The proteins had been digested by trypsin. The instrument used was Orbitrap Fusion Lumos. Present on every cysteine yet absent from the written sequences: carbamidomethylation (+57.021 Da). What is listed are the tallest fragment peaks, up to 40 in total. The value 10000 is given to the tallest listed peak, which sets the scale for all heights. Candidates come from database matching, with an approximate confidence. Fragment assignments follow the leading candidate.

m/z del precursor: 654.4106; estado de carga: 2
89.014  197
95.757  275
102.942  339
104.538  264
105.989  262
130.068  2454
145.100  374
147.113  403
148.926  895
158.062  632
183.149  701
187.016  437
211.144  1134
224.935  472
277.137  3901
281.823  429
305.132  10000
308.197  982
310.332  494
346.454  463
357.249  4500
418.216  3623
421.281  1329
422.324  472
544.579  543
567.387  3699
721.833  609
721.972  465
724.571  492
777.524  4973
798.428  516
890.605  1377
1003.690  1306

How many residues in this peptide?
It has 11 residues.

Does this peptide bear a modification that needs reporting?
Yes, report an acetaldehyde adduct on the N-terminus.

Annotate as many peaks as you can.
147.113 = y1 | 357.249 = y3 | 567.387 = y5 | 777.524 = y7 | 890.605 = y8 | 1003.690 = y9 | 158.062 = b1 | 305.132 = b2 | 418.216 = b3 | 130.068 = a1 | 277.137 = a2 | 183.149 = internal IP-CO | 211.144 = internal IP | 308.197 = internal PIP | 421.281 = internal IPIP

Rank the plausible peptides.
[Delta:H(2)C(2)]-MFIIPIPIPLK
Probability correct: 0.90
Alternatives: nothing close

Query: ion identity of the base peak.
You are looking at b2 at m/z 305.132, which corresponds to the first 2 residues (MF), charge 1+.

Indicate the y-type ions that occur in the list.
y1, y3, y5, y7, y8 and y9.